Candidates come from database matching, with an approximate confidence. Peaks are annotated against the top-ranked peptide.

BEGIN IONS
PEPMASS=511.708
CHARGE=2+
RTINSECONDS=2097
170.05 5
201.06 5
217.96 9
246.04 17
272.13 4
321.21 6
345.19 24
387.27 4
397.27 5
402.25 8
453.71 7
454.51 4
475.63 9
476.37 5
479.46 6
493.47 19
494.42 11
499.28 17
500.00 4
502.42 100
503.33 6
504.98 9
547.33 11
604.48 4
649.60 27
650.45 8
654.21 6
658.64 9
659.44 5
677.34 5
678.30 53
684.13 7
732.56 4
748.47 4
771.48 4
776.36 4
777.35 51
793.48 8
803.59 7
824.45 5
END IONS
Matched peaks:
246.04 b(2)
272.13 y(2)
345.19 b(3)
387.27 y(3)
476.37 b(4)
502.42 precursor-H2O(2+)
547.33 y(4)
678.30 y(5)
777.35 y(6)
Leading candidate: NMVMC[Carbamidomethyl]DSR[Label:13C(6)15N(4)] (confidence 0.99)
Modified residues: carbamidomethylation on C5 and a heavy SILAC label on R8 | Elemental formula: C31[13C]6H65N9[15N]4O14S3 | Share of listed intensity explained: 53% | Bonds covered: 5 of 7 | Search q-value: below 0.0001 | Protein match: NADP-dependent malic enzyme, malate dehydrogenase (maeB, A0A0H3K8Z1) | Location: 210-217 | Protein's organism: Staphylococcus aureus | Order not fixed by the main ion series: N1-M2, S7-R8

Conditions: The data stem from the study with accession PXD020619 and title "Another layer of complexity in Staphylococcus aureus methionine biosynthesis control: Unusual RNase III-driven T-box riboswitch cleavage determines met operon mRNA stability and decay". The origin of the sample is Staphylococcus aureus subsp. aureus str. Newman. The digesting enzyme was trypsin. Fragmentation was done with CID. The fragment scans are low resolution (about ±0.5 m/z).